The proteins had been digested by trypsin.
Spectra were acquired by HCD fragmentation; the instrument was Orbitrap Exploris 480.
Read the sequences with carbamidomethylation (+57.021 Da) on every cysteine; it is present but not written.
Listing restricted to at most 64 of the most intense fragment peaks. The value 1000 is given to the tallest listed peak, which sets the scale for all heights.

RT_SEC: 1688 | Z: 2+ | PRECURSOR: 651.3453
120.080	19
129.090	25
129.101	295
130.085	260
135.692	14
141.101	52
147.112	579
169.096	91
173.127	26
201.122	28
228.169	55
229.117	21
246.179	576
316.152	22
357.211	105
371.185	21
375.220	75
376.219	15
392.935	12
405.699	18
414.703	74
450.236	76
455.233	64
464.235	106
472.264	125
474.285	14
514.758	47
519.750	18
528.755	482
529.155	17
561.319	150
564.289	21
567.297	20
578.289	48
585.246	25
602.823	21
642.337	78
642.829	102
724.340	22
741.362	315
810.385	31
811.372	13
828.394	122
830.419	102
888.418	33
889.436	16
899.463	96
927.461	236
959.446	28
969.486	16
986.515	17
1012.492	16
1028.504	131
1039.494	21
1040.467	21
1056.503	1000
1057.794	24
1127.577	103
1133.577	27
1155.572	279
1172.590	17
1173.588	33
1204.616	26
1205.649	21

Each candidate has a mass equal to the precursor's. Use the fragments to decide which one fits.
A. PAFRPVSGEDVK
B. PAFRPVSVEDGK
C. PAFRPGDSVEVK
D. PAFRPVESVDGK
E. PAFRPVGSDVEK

C; PAFRPGDSVEVK.

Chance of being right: 99%
Labelled peaks: F immonium 120.080 | y1-H2O 129.101 | y1-NH3 130.085 | a2 141.101 | y1 147.112 | b2 169.096 | int. VE-CO 201.122 | y2-H2O 228.169 | int. VE 229.117 | y2 246.179 | y3-H2O 357.211 | b7 2+ 371.185 | y3 375.220 | b8-H2O 2+ 405.699 | b8 2+ 414.703 | b4-NH3 455.233 | b9 2+ 464.235 | b4 472.264 | y4 474.285 | b10-H2O 2+ 519.750 | b10 2+ 528.755 | y5 561.319 | y10 2+ 567.297 | b11 2+ 578.289 | int. PGDSVE 585.246 | parent-H2O 2+ 642.337 | parent-NH3 2+ 642.829 | b7-NH3 724.340 | b7 741.362 | b8-H2O 810.385 | b8-NH3 811.372 | b8 828.394 | y8 830.419 | a9 899.463 | b9 927.461 | y9-NH3 969.486 | y9 986.515 | a10 1028.504 | b10 1056.503 | a11 1127.577 | y10 1133.577 | b11 1155.572 | y11 1204.616